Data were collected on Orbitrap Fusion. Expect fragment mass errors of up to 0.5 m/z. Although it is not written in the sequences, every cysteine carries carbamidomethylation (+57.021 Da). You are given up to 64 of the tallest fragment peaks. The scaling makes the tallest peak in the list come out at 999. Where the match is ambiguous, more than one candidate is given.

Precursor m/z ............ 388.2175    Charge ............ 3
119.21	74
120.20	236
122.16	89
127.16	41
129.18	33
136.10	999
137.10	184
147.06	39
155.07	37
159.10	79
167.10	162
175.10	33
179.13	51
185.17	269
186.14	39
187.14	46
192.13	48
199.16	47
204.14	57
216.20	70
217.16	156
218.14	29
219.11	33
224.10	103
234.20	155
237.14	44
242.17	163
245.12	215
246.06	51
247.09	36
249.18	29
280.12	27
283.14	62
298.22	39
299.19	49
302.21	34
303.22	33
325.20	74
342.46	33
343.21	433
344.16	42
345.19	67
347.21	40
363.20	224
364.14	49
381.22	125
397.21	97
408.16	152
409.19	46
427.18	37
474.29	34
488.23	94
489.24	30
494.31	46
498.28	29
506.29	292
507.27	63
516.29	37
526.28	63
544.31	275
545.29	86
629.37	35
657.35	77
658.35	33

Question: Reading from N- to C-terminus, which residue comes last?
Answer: Arginine, i.e. R.

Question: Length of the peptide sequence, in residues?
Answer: The peptide is 9 residues long.

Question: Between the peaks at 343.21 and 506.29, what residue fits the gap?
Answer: The distance between the peaks is 163.08, which fits the residue mass of tyrosine (Y), 163.06.

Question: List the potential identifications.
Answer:
1) K(+8)PFYLYTGR(+10) | 0.99

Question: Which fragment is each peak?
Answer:
120.20,immonium F
136.10,immonium Y
167.10,y1-H2O
185.17,y1
216.20,b2-H2O
217.16,b2-NH3
224.10,y2-H2O
234.20,b2
242.17,y2
325.20,y3-H2O
343.21,y3
363.20,b3-H2O
364.14,b3-H2O isotope
381.22,b3
488.23,y4-H2O
506.29,y4
507.27,y4 isotope
544.31,b4
545.29,b4 isotope
657.35,b5
658.35,b5 isotope

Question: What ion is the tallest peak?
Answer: That peak, m/z 136.10, is immonium Y: the immonium ion of tyrosine.

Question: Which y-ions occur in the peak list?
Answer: y1, y2, y3 and y4.